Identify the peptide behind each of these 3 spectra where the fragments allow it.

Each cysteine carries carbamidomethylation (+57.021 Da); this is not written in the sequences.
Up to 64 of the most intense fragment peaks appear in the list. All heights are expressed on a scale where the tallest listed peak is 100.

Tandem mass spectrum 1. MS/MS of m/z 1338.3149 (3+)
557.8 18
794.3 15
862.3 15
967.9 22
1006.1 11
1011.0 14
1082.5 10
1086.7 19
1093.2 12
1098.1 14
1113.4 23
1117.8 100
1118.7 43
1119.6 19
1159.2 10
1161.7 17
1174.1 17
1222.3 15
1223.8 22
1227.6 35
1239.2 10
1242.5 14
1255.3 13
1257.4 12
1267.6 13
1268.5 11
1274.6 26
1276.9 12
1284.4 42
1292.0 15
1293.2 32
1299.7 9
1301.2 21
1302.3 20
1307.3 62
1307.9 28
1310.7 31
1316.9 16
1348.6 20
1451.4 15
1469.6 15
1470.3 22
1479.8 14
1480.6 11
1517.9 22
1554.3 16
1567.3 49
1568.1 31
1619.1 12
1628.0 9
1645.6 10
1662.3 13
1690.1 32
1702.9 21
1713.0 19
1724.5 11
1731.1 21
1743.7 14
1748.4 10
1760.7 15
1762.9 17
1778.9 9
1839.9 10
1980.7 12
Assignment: VSFGQDGSTPVFQEVSIPQEIM[Oxidation]LGQHEELFDYIAGK with an M+1 precursor (very likely)
Cleavages seen: 7 of 35
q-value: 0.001
Precursor neutral mass: 4011.923 Da (M+1 peak)
Peak annotations:
1117.8	y19^2
1567.3	y27^2
1690.1	y30^2
1470.3	b27-18^2
1731.1	b31^2
1174.1	y20^2
862.3	b9-17
1469.6	y25^2
1839.9	y33^2
1778.9	b17

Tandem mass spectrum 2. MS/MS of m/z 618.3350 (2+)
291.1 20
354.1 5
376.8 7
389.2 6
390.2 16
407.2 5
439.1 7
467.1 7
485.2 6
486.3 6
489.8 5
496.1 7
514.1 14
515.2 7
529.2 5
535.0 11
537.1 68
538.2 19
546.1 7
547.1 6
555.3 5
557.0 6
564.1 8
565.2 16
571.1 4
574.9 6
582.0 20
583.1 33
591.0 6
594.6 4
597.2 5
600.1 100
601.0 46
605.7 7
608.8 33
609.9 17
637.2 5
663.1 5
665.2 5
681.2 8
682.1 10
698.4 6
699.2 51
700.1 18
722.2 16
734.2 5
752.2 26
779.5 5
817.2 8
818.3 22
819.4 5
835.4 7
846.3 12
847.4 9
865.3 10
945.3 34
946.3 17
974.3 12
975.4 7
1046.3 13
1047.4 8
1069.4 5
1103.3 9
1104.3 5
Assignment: LISSLGQFVTGN (near certain)
Cleavages seen: 8 of 11
Precursor neutral mass: 1234.655 Da
Peak annotations:
537.1	y5
699.2	b7
945.3	b9
818.3	y8-17 or a8
291.1	y3
538.2	y5 iso1
700.1	b7 iso1
946.3	b9 iso1
722.2	y7
390.2	y4
514.1	b5
1046.3	b10
846.3	b8
682.1	b7-17
1103.3	b11
681.2	b7-18
1047.4	b10 iso1
817.2	y8-18
835.4	y8
496.1	b5-18
486.3	a5
665.2	y6
571.1	b6

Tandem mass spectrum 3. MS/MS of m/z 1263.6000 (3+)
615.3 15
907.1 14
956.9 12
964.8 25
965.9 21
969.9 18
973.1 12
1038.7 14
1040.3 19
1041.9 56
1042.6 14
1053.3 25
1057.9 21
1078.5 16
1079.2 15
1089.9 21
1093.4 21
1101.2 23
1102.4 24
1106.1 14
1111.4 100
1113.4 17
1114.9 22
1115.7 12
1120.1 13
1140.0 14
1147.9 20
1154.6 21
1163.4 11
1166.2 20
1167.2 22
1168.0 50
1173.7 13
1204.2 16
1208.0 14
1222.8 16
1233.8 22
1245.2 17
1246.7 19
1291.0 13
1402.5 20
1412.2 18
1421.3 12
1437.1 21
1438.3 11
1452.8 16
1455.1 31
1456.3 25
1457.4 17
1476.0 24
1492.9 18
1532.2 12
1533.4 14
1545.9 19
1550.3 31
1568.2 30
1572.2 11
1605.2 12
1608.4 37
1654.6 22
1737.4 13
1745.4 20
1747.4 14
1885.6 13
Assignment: TTSTEQASTSTATTSIPSSSTTEETTVQAEDLVADLK (toss-up)
Precursor neutral mass: 3787.778 Da
Peak annotations:
1111.4	y21^2
1168.0	y22^2
1455.1	b15
1456.3	b15 iso1
1101.2	y10
1166.2	b12
1402.5	y13
907.1	b9
973.1	y9

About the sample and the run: The sample derives from Ceratopteris richardii. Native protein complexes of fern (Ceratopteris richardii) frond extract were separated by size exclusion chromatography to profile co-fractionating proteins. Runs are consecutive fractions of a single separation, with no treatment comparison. The protease here was trypsin. The experiment used Orbitrap Fusion as its mass spectrometer. Expect fragment mass errors of up to 0.5 m/z.